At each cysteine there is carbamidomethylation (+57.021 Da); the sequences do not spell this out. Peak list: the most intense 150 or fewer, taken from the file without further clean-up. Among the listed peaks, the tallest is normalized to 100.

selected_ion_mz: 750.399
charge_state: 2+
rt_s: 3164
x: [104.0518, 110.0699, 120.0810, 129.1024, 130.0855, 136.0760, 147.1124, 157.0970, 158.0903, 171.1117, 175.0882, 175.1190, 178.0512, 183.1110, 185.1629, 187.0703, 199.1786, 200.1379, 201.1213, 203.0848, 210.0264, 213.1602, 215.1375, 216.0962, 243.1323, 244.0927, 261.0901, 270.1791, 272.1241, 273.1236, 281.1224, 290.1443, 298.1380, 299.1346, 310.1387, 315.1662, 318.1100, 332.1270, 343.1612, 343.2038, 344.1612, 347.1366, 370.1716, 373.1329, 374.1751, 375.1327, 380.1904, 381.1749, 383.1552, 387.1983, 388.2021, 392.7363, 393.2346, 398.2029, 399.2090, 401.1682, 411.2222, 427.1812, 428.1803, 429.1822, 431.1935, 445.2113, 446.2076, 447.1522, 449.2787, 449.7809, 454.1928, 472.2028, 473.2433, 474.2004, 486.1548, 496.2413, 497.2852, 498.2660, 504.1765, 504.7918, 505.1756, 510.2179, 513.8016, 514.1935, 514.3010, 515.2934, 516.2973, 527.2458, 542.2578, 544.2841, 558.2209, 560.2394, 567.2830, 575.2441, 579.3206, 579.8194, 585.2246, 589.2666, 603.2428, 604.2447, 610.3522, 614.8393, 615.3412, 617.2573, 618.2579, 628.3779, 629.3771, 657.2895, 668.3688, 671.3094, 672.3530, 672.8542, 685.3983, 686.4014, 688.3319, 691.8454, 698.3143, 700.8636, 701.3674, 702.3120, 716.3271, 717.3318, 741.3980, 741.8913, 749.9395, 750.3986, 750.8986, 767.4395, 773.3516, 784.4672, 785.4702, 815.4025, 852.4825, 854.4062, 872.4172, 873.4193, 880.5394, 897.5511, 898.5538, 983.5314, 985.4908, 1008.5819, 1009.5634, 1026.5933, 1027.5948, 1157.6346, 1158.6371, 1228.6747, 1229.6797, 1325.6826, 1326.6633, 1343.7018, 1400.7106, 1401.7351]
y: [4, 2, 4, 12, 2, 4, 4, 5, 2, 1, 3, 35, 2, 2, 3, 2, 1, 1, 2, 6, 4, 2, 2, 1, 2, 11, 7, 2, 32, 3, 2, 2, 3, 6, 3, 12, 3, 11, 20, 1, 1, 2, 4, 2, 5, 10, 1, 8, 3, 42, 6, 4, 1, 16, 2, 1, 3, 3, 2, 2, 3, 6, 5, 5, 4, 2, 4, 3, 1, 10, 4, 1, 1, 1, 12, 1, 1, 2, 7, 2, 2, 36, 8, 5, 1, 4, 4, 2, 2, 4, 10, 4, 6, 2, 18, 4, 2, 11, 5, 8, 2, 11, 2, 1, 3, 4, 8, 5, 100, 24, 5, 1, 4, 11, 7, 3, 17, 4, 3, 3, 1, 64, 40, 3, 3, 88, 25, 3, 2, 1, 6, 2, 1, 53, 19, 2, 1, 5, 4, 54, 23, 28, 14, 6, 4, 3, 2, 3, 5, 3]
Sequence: VGDAMEIVGIKPDR, confident
Elemental formula: C64H110N18O21S
Explained intensity: 85%
Backbone bonds with an ion: 13 of 13
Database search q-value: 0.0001
Measured neutral mass: 1498.783 Da
Order not shown by the fragments: none
Peak labels:
  104.0518 imm(M)
  129.1024 a2+
  157.0970 b2+
  158.0903 y1-NH3+
  171.1117 int. GI
  175.0882 int. AM-CO
  175.1190 y1+
  185.1629 int. IV-CO
  187.0703 int. DA
  203.0848 int. AM
  213.1602 int. IV
  215.1375 int. EI-CO
  243.1323 int. EI
  244.0927 int. GDA
  261.0901 int. ME
  270.1791 int. IVG
  272.1241 b3+
  290.1443 y2+
  315.1662 a4+
  318.1100 int. DAM
  332.1270 int. AME
  343.1612 b4+
  344.1612 b4+ isotope
  370.1716 y3-NH3+
  374.1751 int. MEI
  375.1327 int. GDAM
  387.1983 y3+
  388.2021 y3+ isotope
  392.7363 y7++
  393.2346 y7++ isotope
  445.2113 int. AMEI
  446.2076 a5+
  447.1522 int. DAME
  449.2787 y8++
  449.7809 y8++ isotope
  473.2433 int. MEIV
  474.2004 b5+
  497.2852 y4-H2O+
  498.2660 y4-NH3+
  504.7918 y9-H2O++
  513.8016 y9++
  514.3010 y9++ isotope
  515.2934 y4+
  516.2973 y4+ isotope
  579.3206 y10++
  579.8194 y10++ isotope
  603.2428 b6+
  604.2447 b6+ isotope
  614.8393 y11++
  615.3412 y11++ isotope
  628.3779 y5+
  629.3771 y5+ isotope
  668.3688 y6-NH3+
  672.3530 y12++
  672.8542 y12++ isotope
  685.3983 y6+
  686.4014 y6+ isotope
  688.3319 a7+
  698.3143 b7-H2O+
  700.8636 y13++
  701.3674 y13++ isotope
  716.3271 b7+
  717.3318 b7+ isotope
  741.3980 precursor-H2O++
  750.3986 precursor++
  750.8986 precursor++ isotope
  767.4395 y7-NH3+
  784.4672 y7+
  785.4702 y7+ isotope
  815.4025 b8+
  854.4062 b9-H2O+
  872.4172 b9+
  873.4193 b9+ isotope
  897.5511 y8+
  898.5538 y8+ isotope
  1008.5819 y9-H2O+
  1009.5634 y9-NH3+
  1026.5933 y9+
  1027.5948 y9+ isotope
  1157.6346 y10+
  1158.6371 y10+ isotope
  1228.6747 y11+
  1229.6797 y11+ isotope
  1325.6826 b13+
  1326.6633 y12-NH3+
  1343.7018 y12+
  1400.7106 y13+

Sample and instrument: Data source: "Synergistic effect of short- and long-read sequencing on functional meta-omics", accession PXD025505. The sample: organism: human gut metagenome; material: feces; clinical group: healthy; extract: protein fraction from sequential DNA/RNA/protein extraction, in-gel tryptic digest. The digestion used trypsin. The data come from Q Exactive HF.